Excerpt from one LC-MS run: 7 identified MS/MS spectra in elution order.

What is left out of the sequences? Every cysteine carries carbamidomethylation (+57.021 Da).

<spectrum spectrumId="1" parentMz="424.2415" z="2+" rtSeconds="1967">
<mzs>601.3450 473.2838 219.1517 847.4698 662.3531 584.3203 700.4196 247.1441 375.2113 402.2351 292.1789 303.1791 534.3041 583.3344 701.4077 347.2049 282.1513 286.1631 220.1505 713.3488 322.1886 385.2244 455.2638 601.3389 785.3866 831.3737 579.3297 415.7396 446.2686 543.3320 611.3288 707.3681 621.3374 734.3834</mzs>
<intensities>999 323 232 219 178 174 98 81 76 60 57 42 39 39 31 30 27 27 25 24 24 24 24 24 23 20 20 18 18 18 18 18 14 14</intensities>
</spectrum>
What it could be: {"FVQAVQR": "high"}
Modifications: none; Order not shown by the fragments: A4-V5, Q6-R7
Annotation: {"y2": 303.1791, "y4": 473.2838, "y5": 601.3389, "y6": 700.4196, "b2": 247.1441, "y3-NH3": 385.2244, "y5-NH3": 584.3203, "a2": 219.1517, "a3": 347.2049}

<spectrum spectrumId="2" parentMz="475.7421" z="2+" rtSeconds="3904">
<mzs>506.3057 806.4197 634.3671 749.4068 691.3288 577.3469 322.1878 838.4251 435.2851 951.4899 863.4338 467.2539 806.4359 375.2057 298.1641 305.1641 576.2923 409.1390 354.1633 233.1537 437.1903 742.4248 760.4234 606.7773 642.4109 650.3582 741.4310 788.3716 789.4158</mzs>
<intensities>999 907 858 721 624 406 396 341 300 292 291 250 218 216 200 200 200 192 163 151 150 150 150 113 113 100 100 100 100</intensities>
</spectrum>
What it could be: {"SGGDGAALFR": "high"}
Modifications: none; Order not shown by the fragments: A7-L8, F9-R10
Annotation: {"y2": 322.1878, "y4": 506.3057, "y5": 577.3469, "y6": 634.3671, "y7": 749.4068, "y7(2+)": 375.2057, "y8": 806.4197, "y9": 863.4338, "y2-NH3": 305.1641}

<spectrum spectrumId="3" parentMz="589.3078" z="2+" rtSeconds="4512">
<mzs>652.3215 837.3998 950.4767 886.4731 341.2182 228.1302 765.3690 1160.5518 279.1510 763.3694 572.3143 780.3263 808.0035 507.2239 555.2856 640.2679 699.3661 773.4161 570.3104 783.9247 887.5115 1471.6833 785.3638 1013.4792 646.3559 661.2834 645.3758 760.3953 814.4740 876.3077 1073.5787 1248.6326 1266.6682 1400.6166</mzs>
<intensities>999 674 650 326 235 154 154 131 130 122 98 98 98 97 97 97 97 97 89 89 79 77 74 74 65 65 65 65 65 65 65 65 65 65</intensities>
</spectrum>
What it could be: {"NLLGQPGM[Oxidation]GFK": "fairly high"}
Modifications: oxidation on M8; Order not shown by the fragments: N1-L2, G4-Q5, P6-K11
Annotation: {"y6": 652.3215, "y8": 837.3998, "y9": 950.4767, "b2": 228.1302, "b3": 341.2182, "y9-CH4SO": 886.4731, "b10-H2O": 1013.4792}

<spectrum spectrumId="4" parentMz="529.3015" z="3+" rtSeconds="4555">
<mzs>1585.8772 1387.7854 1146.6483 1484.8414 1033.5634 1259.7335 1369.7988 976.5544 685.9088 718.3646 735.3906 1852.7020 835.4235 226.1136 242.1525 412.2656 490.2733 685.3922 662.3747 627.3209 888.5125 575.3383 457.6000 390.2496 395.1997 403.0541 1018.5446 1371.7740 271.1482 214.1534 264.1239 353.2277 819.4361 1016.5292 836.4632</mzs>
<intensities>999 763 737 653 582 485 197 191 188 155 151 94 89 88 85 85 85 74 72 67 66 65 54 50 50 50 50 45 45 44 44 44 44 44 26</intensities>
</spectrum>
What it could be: {"TPQLIGAAVGYSRPR": "fairly high"}
Modifications: none; Order not shown by the fragments: G6-V9, G10-R15
Annotation: {"y6": 735.3906, "y10": 1033.5634, "y11": 1146.6483, "y12": 1259.7335, "y13": 1387.7854, "y14": 1484.8414, "y6-NH3": 718.3646, "y10-NH3": 1016.5292, "y13-H2O(2+)": 685.3922, "internal QL": 242.1525}

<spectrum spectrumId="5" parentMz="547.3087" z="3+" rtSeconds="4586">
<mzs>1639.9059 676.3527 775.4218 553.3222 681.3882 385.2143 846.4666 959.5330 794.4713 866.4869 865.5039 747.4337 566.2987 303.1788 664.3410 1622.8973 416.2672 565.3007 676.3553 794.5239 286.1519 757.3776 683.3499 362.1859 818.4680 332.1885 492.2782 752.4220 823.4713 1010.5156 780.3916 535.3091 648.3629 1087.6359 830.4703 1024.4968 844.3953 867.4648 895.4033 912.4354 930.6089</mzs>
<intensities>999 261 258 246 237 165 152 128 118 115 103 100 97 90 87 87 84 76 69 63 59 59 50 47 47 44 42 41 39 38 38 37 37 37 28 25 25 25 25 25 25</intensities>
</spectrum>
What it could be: {"RLDYQVALQHLQR": "high"}
Modifications: none; Order not shown by the fragments: R1-D3, Y4-Q5, Q12-R13
Annotation: {"y2": 303.1788, "y3": 416.2672, "y4": 553.3222, "y5": 681.3882, "y6": 794.4713, "y7": 865.5039, "b3": 385.2143, "b5": 676.3527, "b6": 775.4218, "b7": 846.4666, "b8": 959.5330, "y2-NH3": 286.1519, "y5-NH3": 664.3410, "parent": 1639.9059}

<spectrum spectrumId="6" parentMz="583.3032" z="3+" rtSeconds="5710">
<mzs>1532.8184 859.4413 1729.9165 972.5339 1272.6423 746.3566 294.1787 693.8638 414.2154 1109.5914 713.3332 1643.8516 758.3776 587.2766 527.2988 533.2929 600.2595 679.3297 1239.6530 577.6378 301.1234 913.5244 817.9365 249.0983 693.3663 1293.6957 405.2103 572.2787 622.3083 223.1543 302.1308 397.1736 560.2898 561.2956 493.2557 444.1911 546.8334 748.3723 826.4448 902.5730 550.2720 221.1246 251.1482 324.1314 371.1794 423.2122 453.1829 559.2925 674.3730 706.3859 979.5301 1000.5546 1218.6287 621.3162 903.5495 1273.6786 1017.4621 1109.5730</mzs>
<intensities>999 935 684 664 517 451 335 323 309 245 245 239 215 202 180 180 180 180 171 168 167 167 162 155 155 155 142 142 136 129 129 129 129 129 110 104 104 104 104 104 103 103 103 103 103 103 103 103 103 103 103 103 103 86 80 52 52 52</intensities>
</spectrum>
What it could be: {"NTFLYHIIGEHEFK": "high"}
Modifications: none; Order not shown by the fragments: N1-T2, G9-E10, H11-E12, F13-K14
Annotation: {"y2": 294.1787, "y4": 560.2898, "y6": 746.3566, "y7": 859.4413, "y8": 972.5339, "y9": 1109.5730, "y10": 1272.6423, "y11(2+)": 693.3663, "y12": 1532.8184, "y3-H2O": 405.2103, "y12-NH3(2+)": 758.3776, "b5-H2O": 621.3162, "b8-NH3(2+)": 493.2557, "parent-NH3(3+)": 577.6378, "internal GEH": 324.1314, "internal LYH": 414.2154}

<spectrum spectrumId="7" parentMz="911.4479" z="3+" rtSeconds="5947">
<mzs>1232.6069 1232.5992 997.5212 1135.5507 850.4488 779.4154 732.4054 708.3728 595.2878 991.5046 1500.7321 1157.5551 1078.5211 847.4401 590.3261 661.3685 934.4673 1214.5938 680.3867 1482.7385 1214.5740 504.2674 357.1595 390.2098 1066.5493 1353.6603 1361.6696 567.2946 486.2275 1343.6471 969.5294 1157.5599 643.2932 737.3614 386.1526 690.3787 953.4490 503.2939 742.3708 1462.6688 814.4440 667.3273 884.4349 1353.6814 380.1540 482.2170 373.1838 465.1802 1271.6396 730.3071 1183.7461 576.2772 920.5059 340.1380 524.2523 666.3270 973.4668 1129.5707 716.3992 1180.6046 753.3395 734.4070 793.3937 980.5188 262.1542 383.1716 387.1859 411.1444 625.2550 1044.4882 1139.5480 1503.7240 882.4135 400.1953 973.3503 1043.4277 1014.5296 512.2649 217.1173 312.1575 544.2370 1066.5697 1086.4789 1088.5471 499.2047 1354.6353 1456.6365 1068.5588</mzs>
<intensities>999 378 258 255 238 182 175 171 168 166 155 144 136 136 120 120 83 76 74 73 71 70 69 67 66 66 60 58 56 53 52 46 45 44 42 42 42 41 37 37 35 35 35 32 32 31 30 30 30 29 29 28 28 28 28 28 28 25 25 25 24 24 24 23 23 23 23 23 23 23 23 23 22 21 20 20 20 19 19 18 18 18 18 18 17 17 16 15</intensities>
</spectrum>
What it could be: {"LASGEHIAAFCLTEPGSGSDAASIQSR": "fairly high"}
Modifications: only the fixed ones; Order not shown by the fragments: L1-H6, T13-E14, S26-R27
Annotation: {"y2": 262.1542, "y3": 390.2098, "y4": 503.2939, "y5": 590.3261, "y6": 661.3685, "y7": 732.4054, "y8": 847.4401, "y9": 934.4673, "y10": 991.5046, "y11": 1078.5211, "y12": 1135.5507, "y13": 1232.5992, "y15": 1462.6688, "b6": 595.2878, "b7": 708.3728, "b8": 779.4154, "b9": 850.4488, "b10": 997.5212, "b11": 1157.5551, "b14": 1500.7321, "y3-NH3": 373.1838, "y10-H2O": 973.4668, "y13-H2O": 1214.5740, "y14-H2O": 1343.6471, "b11-H2O": 1139.5480, "b13-H2O": 1353.6603, "b14-H2O": 1482.7385, "a6": 567.2946, "a10": 969.5294}

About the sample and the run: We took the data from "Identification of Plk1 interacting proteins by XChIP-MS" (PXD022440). Organism of origin: Xenopus laevis. The study asks which chromatin-bound and nuclear proteins interact with Polo-like kinase 1 during unperturbed DNA replication in Xenopus egg extracts. Sperm nuclei replicated in extract for 15 or 60 minutes were cross-linked, their chromatin was sheared, and it was immunoprecipitated with anti-Plk1 or pre-immune control serum before shotgun proteomics. Sample conditions: material: chromatin immunoprecipitate from sperm nuclei replicated in egg extract; extract: formaldehyde cross-linked chromatin immunoprecipitation, in-gel tryptic digest. Peptides were produced with trypsin as the protease. Instrument: TripleTOF 4600.